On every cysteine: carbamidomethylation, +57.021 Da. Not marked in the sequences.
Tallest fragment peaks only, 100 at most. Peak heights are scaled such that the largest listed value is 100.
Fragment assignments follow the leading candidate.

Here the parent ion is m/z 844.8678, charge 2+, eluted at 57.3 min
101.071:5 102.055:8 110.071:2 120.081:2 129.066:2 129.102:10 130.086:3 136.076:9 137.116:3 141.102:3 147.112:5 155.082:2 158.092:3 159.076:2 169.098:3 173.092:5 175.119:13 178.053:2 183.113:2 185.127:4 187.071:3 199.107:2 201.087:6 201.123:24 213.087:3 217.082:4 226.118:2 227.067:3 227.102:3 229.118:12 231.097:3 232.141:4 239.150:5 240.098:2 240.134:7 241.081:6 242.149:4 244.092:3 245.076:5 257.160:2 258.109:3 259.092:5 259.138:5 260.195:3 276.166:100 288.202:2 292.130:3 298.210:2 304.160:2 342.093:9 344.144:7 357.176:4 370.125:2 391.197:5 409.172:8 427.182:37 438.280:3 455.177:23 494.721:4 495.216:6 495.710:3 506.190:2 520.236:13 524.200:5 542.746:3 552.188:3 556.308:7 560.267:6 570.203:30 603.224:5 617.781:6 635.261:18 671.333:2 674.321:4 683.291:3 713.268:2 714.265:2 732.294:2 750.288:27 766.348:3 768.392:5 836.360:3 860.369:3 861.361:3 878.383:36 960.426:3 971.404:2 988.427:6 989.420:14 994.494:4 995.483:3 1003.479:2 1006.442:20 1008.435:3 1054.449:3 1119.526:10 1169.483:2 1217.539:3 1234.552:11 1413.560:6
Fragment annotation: 175.119 y1 | 276.166 y2 | 391.197 y3 | 520.236 y4 | 635.261 y5 | 750.288 y6 | 878.383 y7 | 1006.442 y8 | 1119.526 y9 | 560.267 y9^2+ | 1234.552 y10 | 617.781 y10^2+ | 674.321 y11^2+ | 227.067 b2 | 342.093 b3 | 455.177 b4 | 570.203 b5 | 683.291 b6 | 1169.483 b10 | 1413.560 b12 | 158.092 y1-NH3 | 259.138 y2-NH3 | 860.369 y7-H2O | 861.361 y7-NH3 | 988.427 y8-H2O | 989.420 y8-NH3 | 494.721 y8-H2O^2+ | 495.216 y8-NH3^2+ | 552.188 b5-H2O | 427.182 a4 | 201.123 internal DI-CO | 217.082 internal DT | 229.118 internal DI | 242.149 internal LQ | 245.076 internal DE | 257.160 internal QK | 344.144 internal DDI | 357.176 internal DLQ | 101.071 imm. Q | 102.055 imm. E
Candidate sequences:
#1 [-17.0265]-QDDIDLQKDDEDTR, firm
Calculated mass: 1687.7173 Da; Precursor mass error: +2.2 ppm; Share of listed intensity explained: 71%; Backbone bonds with an ion: 12 of 13; Organism: Homo sapiens; Order not shown by the fragments: Q1-D2

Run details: This one is from Homo sapiens. The sample: material: breast tumour tissue (FFPE) spiked with super-SILAC mix. The digestion used trypsin. Tandem mass spectra were obtained by HCD.